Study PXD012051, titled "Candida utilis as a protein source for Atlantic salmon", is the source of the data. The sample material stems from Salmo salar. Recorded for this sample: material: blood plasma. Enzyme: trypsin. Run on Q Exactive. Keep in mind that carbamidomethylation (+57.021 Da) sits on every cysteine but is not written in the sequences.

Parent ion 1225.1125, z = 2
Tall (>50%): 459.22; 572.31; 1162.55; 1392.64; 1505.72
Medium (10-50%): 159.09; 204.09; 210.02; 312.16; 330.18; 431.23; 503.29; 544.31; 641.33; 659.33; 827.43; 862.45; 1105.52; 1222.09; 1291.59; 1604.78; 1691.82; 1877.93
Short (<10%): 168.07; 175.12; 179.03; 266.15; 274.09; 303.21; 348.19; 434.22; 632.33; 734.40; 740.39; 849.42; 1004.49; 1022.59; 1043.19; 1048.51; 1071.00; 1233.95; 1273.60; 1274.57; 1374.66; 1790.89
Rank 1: (pyro)-QSIFISVSVLTEGGGEMVEAEKR, secure
Error: -4.2 ppm | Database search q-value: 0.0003 | Stretches of unproven order: Q1-I3, G15-E16, M17-V18, A20-E21
Fragment annotation: b4 at 459.22, y11 at 1162.55, b5 at 572.31, y13 at 1392.64, y14 at 1505.72, y16 at 1691.82, a4 at 431.23, y18 at 1877.93, b6-H2O at 641.33, y12 at 1291.59, a5 at 544.31, b6 at 659.33, b3 at 312.16, internal SIF-H2O at 330.18, y4 at 503.29, y10 at 1105.52, b8-H2O at 827.43, y15 at 1604.78, y7 at 862.45, b7-H2O at 740.39, y1 at 175.12, y17 at 1790.89, y9 at 1048.51, y2 at 303.21, y12-NH3 at 1274.57, y12-H2O at 1273.60, y5 at 632.33, internal SIF at 348.19